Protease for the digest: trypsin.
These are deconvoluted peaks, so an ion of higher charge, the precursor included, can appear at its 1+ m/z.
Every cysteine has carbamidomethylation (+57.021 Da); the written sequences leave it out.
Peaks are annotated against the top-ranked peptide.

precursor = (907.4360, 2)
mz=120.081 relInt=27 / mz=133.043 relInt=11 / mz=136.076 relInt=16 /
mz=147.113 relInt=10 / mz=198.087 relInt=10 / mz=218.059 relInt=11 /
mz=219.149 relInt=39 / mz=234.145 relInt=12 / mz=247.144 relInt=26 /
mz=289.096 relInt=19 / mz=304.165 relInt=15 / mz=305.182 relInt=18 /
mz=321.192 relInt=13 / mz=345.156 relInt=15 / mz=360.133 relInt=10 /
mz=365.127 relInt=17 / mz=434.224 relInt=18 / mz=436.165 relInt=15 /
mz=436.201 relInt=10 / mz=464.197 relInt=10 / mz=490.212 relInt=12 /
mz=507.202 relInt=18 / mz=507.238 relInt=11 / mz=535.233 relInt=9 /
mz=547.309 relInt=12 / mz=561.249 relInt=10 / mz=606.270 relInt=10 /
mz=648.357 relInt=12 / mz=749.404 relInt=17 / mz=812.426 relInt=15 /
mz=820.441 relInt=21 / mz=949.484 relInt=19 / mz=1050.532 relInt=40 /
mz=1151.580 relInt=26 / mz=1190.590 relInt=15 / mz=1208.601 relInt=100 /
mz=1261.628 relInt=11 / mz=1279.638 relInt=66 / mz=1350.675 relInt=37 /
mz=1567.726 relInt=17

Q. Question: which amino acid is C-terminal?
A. K, that is, lysine.

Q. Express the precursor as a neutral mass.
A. Computed: 1812.857 Da. Method: (m/z − 1.00728) × 2.

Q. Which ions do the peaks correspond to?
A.
  147.113 y1
  234.145 y2
  305.182 y3
  434.224 y4
  547.309 y5
  648.357 y6
  749.404 y7
  820.441 y8
  949.484 y9
  1050.532 y10
  1151.580 y11
  1208.601 y12
  1279.638 y13
  1350.675 y14
  1567.726 y16
  247.144 b2
  304.165 b3
  464.197 b4
  535.233 b5
  606.270 b6
  1190.590 y12-H2O
  1261.628 y13-H2O
  219.149 a2
  436.201 a4
  507.238 a5
  218.059 GC internal
  289.096 GCA internal
  360.133 GCAA internal
  365.127 FGC internal
  436.165 FGCA internal
  120.081 F immonium
  133.043 C(cam) immonium

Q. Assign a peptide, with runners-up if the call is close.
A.
1) VFGCAAGTTEATTLEASK (firm, 99%)

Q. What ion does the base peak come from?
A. The peak at m/z 1208.601 is the ion y12, which here means the last 12 residues (GTTEATTLEASK), charge 1+.

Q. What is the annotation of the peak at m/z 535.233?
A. Peak at m/z 535.233, assigned b5: the first 5 residues (VFGCA), charge 1+.

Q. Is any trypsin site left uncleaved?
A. No missed sites.